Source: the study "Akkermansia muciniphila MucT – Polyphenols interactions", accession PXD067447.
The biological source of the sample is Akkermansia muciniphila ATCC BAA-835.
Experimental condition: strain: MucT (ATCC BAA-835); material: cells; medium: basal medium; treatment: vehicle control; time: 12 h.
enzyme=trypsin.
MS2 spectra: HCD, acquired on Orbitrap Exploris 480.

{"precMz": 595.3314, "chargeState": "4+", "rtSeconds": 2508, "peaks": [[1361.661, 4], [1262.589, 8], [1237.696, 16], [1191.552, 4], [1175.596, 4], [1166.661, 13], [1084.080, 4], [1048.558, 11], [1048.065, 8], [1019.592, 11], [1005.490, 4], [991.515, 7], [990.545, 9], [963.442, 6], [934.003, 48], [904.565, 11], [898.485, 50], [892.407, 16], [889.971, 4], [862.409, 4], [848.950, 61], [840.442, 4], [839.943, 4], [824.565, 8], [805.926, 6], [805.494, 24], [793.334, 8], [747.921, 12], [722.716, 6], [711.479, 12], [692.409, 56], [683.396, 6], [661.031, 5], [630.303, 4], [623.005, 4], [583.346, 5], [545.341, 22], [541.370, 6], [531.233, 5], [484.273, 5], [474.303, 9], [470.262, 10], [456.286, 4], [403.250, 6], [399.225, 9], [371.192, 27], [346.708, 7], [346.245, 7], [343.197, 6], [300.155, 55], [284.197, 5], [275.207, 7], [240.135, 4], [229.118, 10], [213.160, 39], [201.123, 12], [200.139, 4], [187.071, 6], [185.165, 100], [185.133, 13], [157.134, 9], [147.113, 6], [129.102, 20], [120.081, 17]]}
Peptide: VLADLAVSDEKAFDVIFAQAKK
Confidence: 99%
Modifications: none; Precursor mass error: +3.0 ppm; Bond coverage: 19 of 21; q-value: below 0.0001; Protein: Large ribosomal subunit protein bL20 (rplT, B2ULJ1); Location: 94-115; Organism: Akkermansia muciniphila
Peak labels:
a2 185.165
y15++ 848.950
y6 692.409
internal-LAD 300.155
y16++ 898.485
y17++ 934.003
b2 213.160
internal-ADLA 371.192
y7 805.494
y5 545.341
y1-H2O 129.102
imm. F 120.081
y11 1237.696
y10 1166.661
y13++ 747.921
internal-DL-CO 201.123
y19++ 13C 1048.558
y9 1019.592
y8 904.565
internal-DL 229.118
y18++ 990.545
b4 399.225
y4 474.303
y19++ 1048.065
y3 346.245
y6++ 346.708
y2 275.207
internal-AD 187.071
y7++ 403.250
y12++ 683.396
y1 147.113
y20+++ 722.716
b6 583.346
b3 284.197
y15-NH3++ 840.442
internal-KA 200.139
y16-NH3++ 889.971
y17+++ 623.005
y15-H2O++ 839.943